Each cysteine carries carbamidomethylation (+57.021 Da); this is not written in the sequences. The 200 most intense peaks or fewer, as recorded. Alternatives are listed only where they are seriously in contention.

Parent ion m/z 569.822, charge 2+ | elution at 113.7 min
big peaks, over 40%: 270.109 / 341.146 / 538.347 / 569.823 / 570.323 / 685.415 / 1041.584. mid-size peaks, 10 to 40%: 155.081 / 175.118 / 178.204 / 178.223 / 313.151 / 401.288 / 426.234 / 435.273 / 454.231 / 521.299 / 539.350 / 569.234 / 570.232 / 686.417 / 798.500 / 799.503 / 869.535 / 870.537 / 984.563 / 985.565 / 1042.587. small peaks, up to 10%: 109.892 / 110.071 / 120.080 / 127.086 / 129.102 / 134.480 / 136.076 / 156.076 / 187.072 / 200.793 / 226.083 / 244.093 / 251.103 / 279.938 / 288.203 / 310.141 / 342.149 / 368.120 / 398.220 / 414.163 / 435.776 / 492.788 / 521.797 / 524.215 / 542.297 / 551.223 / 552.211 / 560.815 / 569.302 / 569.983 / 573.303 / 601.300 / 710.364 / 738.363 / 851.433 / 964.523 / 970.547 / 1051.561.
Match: PGDALFHLLR 99%
Elemental formula: C53H83N15O13; Monoisotopic mass: 1137.6295 Da; Intensity explained: 83%; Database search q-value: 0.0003; Precursor neutral mass: 1137.629 Da
Assigned peaks:
  110.071 imm. H
  120.080 imm. F
  127.086 a2+
  155.081 b2+
  175.118 y1+
  187.072 internal DA
  244.093 internal GDA
  270.109 b3+
  288.203 y2+
  313.151 a4+
  341.146 b4+
  342.149 b4+ isotope
  398.220 internal LFH
  401.288 y3+
  426.234 a5+
  435.273 y7++
  435.776 y7++ isotope
  454.231 b5+
  492.788 y8++
  521.299 y9++
  521.797 y9++ isotope
  538.347 y4+
  539.350 y4+ isotope
  560.815 prec-H2O++
  569.823 prec++
  570.323 prec++ isotope
  573.303 a6+
  601.300 b6+
  685.415 y5+
  686.417 y5+ isotope
  710.364 a7+
  738.363 b7+
  798.500 y6+
  799.503 y6+ isotope
  851.433 b8+
  869.535 y7+
  870.537 y7+ isotope
  964.523 b9+
  984.563 y8+
  985.565 y8+ isotope
  1041.584 y9+
  1042.587 y9+ isotope

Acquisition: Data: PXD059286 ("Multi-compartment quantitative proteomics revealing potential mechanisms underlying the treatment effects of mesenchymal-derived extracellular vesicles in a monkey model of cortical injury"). Species: Macaca mulatta. Experimental condition: material: depleted plasma; health: cortical injury of primary motor cortex; time: 14 days after injury (before second infusion). enzyme=trypsin. Fragmentation: HCD; instrument: Orbitrap Fusion Lumos.